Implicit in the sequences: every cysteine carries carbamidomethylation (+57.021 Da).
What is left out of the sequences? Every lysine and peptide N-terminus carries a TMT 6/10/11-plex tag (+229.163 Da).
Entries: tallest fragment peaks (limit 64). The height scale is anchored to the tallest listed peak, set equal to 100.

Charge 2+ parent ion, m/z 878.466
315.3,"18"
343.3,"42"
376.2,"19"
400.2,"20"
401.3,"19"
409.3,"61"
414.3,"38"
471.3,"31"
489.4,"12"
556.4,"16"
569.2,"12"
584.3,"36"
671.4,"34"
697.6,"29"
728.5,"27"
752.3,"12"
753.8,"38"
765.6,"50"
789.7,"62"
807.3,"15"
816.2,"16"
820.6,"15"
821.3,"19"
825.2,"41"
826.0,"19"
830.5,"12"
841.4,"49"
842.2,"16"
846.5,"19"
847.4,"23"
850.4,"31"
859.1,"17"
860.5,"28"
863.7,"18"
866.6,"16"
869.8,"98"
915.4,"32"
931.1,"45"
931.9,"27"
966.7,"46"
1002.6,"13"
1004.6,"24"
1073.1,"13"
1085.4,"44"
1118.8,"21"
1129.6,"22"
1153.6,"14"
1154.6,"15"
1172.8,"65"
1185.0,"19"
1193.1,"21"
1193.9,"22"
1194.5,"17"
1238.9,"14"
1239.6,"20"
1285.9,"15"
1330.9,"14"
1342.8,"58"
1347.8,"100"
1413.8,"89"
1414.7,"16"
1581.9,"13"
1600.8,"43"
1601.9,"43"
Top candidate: IAGLSGIYNGGDFSR [99%]
PTMs: only the fixed ones | Elemental formula: C75[13C]4H123N20[15N]O24 | Calculated monoisotopic mass: 1754.9154 Da | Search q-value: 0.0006 | Source protein: Lariat debranching enzyme (PAPYR_2422, A0ABQ8UQE0) | Residues: 121-135 | Organism: Paratrimastix pyriformis | Residues whose order the peaks leave open: G10-D12, F13-S14
Peak assignments:
b12: 1347.8
prec-H2O^2: 869.8
y14: 1413.8
y11: 1172.8
y3: 409.3
y13: 1342.8
b7: 841.4
y10: 1085.4
b1: 343.3
b2: 414.3
b4: 584.3
b5: 671.4
y8: 915.4
b3: 471.3
b6: 728.5
b8: 1004.6
b9: 1118.8
a1: 315.3
y14 isotope: 1414.7
a4: 556.4
y11-H2O: 1154.6
y12: 1285.9
b14: 1581.9
y7: 752.3

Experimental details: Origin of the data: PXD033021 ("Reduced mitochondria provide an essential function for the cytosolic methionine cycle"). Sample source (organism): Paratrimastix pyriformis. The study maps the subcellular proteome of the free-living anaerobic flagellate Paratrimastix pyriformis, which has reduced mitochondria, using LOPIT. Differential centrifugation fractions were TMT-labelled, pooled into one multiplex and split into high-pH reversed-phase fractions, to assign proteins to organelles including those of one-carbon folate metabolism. Sample conditions: material: cells; tmt channels: differential centrifugation subcellular fractions (LOPIT). Protein digestion was performed with trypsin. Note that the data were acquired on Orbitrap Fusion with CID fragmentation. Fragment tolerance: 0.5 m/z.